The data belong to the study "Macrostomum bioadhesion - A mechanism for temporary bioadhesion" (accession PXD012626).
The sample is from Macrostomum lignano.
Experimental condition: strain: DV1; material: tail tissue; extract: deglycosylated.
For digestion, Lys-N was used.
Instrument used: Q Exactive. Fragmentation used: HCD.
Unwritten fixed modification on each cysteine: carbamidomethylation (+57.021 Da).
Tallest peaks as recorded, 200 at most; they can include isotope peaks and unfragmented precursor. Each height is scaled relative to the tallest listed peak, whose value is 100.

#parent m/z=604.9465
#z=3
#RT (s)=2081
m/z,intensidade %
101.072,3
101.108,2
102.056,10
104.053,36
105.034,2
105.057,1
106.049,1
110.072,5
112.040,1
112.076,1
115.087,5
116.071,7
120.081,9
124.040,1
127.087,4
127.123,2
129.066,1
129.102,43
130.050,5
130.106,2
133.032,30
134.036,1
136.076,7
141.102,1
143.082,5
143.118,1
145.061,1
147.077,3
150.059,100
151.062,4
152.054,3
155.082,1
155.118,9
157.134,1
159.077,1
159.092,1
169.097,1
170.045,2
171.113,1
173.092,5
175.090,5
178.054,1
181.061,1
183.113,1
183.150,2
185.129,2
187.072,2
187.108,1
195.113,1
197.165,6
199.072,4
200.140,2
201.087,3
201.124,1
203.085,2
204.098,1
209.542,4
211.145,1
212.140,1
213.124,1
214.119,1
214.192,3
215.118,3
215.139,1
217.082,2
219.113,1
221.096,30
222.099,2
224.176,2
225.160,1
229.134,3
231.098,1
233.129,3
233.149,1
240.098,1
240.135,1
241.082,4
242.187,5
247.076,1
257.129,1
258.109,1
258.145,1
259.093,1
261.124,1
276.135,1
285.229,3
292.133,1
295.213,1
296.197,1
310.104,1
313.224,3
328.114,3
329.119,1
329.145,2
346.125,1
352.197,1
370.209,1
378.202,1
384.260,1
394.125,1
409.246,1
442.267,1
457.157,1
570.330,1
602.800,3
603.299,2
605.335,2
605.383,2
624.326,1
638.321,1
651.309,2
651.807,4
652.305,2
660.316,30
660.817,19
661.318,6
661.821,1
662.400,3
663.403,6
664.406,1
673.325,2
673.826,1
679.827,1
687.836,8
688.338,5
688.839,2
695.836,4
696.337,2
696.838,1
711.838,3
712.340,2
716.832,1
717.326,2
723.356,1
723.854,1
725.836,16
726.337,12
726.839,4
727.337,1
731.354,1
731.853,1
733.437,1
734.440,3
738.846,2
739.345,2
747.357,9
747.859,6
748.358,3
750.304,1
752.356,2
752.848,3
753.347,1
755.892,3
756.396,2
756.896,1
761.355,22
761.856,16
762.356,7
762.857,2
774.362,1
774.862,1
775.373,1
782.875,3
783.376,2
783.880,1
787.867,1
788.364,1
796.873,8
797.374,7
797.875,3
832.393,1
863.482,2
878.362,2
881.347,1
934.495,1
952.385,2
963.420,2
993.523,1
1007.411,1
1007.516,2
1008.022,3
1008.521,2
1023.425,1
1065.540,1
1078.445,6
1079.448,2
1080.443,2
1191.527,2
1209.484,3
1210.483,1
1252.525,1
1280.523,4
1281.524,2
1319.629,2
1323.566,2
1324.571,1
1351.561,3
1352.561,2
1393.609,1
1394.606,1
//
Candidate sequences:
#1 KLAEQAERYDDMAAAM	confident, 99%
Modifications: none | Elemental formula: C75H121N21O27S2 | Theoretical neutral mass: 1811.8182 Da | Mass error: -0.3 ppm | Explained intensity: 55% | Cleavages seen: 10 of 15
Ion assignments: {"101.072": "immonium Q", "101.108": "a1", "102.056": "immonium E", "104.053": "immonium M", "105.057": "immonium M+i", "115.087": "int(AA-CO)", "136.076": "immonium Y", "143.082": "int(AA)", "150.059": "y1", "151.062": "y1+i", "157.134": "int(LA-CO)", "173.092": "int(AE-CO)", "185.129": "int(LA)", "201.087": "int(AE)", "203.085": "y2-H2O", "213.124": "b4-NH3^2", "214.119": "int(AAA)", "214.192": "a2", "221.096": "y2", "222.099": "y2+i", "224.176": "b2-H2O", "225.160": "b2-NH3", "240.098": "int(EQ-H2O)", "242.187": "b2", "247.076": "int(DM)", "258.109": "int(EQ)", "285.229": "a3", "292.133": "y3", "295.213": "b3-H2O", "296.197": "b3-NH3", "313.224": "b3", "329.145": "int(AEQ)", "394.125": "int(YDD)", "442.267": "b4", "570.330": "b5", "602.800": "b10^2", "603.299": "b10^2+i", "651.309": "b11-H2O^2", "651.807": "b11-NH3^2", "652.305": "b11-NH3^2+i", "660.316": "b11^2", "660.817": "b11^2+i", "661.318": "b11^2+2i", "661.821": "b11^2+3i", "716.832": "b12-H2O^2", "717.326": "b12-NH3^2", "725.836": "b12^2", "726.337": "b12^2+i", "726.839": "b12^2+2i", "727.337": "b12^2+3i", "752.356": "b13-H2O^2", "752.848": "b13-NH3^2", "753.347": "b13-NH3^2+i", "761.355": "b13^2", "761.856": "b13^2+i", "762.356": "b13^2+2i", "762.857": "b13^2+3i", "787.867": "b14-H2O^2", "788.364": "b14-H2O^2+i", "796.873": "b14^2", "797.374": "b14^2+i", "797.875": "b14^2+2i", "832.393": "b15^2", "1319.629": "b11"}